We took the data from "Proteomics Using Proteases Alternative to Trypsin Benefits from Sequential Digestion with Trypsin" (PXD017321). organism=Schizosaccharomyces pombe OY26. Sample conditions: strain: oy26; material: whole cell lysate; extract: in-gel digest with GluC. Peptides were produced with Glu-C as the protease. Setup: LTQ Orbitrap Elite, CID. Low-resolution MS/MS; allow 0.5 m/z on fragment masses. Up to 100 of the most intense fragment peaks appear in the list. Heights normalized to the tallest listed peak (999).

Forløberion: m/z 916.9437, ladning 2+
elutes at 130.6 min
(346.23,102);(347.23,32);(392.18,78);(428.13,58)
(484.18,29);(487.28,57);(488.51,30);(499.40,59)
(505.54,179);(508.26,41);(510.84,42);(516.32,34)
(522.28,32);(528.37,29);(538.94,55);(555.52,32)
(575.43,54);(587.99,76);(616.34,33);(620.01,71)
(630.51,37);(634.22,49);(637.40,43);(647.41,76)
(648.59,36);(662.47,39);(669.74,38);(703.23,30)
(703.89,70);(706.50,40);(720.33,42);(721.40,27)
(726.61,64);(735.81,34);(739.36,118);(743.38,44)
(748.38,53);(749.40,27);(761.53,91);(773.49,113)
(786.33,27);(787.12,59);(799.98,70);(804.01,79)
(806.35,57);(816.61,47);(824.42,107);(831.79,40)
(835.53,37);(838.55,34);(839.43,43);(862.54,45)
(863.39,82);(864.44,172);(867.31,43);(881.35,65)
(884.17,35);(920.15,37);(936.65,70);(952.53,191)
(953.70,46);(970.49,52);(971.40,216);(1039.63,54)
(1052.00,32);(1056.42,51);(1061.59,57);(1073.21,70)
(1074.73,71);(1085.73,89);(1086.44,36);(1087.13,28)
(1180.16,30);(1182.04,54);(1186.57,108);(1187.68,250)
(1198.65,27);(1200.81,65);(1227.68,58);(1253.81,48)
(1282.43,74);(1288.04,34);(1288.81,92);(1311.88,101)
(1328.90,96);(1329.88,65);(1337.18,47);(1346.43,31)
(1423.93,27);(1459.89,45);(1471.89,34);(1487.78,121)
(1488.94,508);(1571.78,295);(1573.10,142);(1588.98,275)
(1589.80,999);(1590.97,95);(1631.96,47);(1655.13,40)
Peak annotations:
* 1571.78 = b_14-NH3 or y_14-NH3
* 1588.98 = y_14 or b_14
* 952.53 = y_9-H2O
* 505.54 = b_4
* 1487.78 = b_13
* 1186.57 = b_10
* 346.23 = y_3
* 1311.88 = y_12-NH3
* 1328.90 = y_12
* 1085.73 = y_10
* 863.39 = b_7
* 392.18 = b_3
* 647.41 = y_6
* 1329.88 = y_12 M+1
* 487.28 = b_4-H2O
* 748.38 = b_6
* 953.70 = y_9-H2O M+1
* 720.33 = a_6
* 835.53 = a_7
* 648.59 = y_6 M+1
* 616.34 = b_5-H2O
* 528.37 = y_5-H2O
* 1423.93 = y_13-H2O
* 749.40 = b_6 M+1
Candidate: EDFIENDPIITSLTPE
Confidence: 95%
Other possibilities: none
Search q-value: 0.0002 | Organism: Schizosaccharomyces pombe | Neutral mass: 1831.873 Da